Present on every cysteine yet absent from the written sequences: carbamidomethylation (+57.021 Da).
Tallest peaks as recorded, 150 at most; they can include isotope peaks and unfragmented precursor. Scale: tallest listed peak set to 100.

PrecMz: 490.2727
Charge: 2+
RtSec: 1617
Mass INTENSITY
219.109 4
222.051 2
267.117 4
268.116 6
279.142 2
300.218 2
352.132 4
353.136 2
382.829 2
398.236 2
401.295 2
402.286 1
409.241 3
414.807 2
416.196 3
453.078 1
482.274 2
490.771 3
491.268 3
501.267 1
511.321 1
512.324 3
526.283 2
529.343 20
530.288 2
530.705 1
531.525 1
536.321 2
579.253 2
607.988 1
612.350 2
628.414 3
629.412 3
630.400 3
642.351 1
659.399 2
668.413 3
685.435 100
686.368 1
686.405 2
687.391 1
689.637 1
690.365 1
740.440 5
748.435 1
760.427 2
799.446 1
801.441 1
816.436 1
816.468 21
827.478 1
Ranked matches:
* YMGVQILR - 0.99
Formula: C44H74N12O11S
Theoretical neutral mass: 978.5321 Da
Share of listed intensity explained: 71%
Backbone bonds with an ion: 5 of 7
Assigned peaks:
401.295	y3 +ILR
529.343	y4 +Q
628.414	y5 +V
685.435	y6 +G
816.468	y7 +M
352.132	b3 +YMG
579.253	b5 +VQ
512.324	y4-NH3
668.413	y6-NH3
799.446	y7-NH3
267.117	a2
398.236	int. GVQI
416.196	int. MGVQ

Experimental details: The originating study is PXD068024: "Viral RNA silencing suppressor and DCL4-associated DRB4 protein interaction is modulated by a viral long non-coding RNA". The sample derives from Nicotiana benthamiana. Conditions of this sample: material: leaf; treatment: TurboID-EYFP-p14 (bait); extract: streptavidin enrichment of biotinylated proteins; dose: 200 µM biotin; time: 40 h post-infiltration plus 6 h biotin; method: timsTOF Pro 2, DDA. The peptides result from digestion with trypsin.